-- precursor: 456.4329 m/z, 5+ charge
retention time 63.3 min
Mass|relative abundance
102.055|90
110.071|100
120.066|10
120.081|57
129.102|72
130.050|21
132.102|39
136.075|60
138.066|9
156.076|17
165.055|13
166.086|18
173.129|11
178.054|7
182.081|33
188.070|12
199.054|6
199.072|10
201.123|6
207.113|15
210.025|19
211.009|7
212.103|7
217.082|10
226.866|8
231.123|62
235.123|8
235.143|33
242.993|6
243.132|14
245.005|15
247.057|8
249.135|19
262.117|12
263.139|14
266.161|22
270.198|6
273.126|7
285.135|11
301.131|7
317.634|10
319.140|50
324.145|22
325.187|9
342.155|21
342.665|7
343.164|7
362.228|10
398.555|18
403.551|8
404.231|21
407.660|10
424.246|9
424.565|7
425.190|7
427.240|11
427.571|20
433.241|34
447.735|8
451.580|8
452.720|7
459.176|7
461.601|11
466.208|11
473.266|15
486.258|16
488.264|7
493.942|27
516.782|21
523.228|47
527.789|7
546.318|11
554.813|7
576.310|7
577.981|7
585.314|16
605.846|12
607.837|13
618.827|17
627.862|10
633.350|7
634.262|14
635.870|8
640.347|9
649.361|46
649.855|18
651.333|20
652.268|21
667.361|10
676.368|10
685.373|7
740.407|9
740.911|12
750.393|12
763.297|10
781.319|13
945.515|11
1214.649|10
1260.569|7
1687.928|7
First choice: KHPNIVRLHDSISEEGFHY 0.99
Formula: C102H152N30O30 | Monoisotopic mass: 2277.1291 Da | Share of listed intensity explained: 43% | Bonds covered: 9 of 18
Assignments: [(182.081, "y1 +Y"), (319.140, "y2 +H"), (466.208, "y3 +F"), (523.228, "y4 +G"), (262.117, "y4^2"), (652.268, "y5 +E"), (781.319, "y6 +E"), (266.161, "b2 +KH"), (605.846, "b10^2"), (404.231, "b10^3"), (649.361, "b11^2 +S"), (433.241, "b11^3"), (301.131, "y2-18"), (634.262, "y5-18"), (317.634, "y5-18^2"), (763.297, "y6-18"), (249.135, "b2-17"), (640.347, "b11-18^2"), (740.407, "b13-18^2"), (740.911, "b13-17^2"), (325.187, "internal PNI"), (342.155, "internal GFH"), (102.055, "immonium E"), (110.071, "immonium H"), (120.081, "immonium F"), (136.075, "immonium Y")]

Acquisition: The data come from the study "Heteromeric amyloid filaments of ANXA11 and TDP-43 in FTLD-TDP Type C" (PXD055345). The analysed material came from Homo sapiens. The sample: material: prefrontal cortex, sarkosyl-insoluble filament extract; clinical group: FTLD-TDP type C; extract: sarkosyl-insoluble, chymotrypsin digest; fraction: 1. Protease: chymotrypsin. Fragment spectra were generated by HCD and measured on Q Exactive Plus.